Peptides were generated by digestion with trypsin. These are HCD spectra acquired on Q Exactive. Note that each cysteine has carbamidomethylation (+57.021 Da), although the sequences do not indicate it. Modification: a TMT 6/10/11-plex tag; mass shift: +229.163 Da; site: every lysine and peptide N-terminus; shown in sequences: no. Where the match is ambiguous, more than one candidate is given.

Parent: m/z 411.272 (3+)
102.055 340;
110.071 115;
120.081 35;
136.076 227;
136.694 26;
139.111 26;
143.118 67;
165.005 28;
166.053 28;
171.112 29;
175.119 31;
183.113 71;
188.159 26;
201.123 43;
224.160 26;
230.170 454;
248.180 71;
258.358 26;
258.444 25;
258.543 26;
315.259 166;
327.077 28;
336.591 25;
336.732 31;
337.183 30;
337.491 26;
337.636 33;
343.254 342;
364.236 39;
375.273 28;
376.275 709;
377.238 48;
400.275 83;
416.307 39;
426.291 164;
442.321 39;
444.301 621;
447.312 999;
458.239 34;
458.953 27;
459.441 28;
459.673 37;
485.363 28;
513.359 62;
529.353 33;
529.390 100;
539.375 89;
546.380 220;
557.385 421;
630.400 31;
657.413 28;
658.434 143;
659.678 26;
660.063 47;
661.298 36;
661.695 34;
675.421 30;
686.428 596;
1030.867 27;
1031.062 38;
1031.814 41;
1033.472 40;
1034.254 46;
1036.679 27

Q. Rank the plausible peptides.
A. ITLEVAK
Assignment confidence: high, 98%
Runners-up: nothing close

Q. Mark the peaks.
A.
447.312: y2+
376.275: y1+
444.301: b2+
686.428: b4+
230.170: intact tag
557.385: b3+
343.254: b1+
102.055: E immonium
546.380: y3+
315.259: a1+
426.291: b2-H2O+
658.434: a4+
529.390: a3+
539.375: b3-H2O+
143.118: int. VA-CO
416.307: a2+
529.353: y3-NH3+
675.421: y4+
171.112: int. VA
657.413: y4-H2O+
224.160: y2++

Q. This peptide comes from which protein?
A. V-type proton ATPase catalytic subunit A (Atp6v1a, P50516), residues 507 to 513.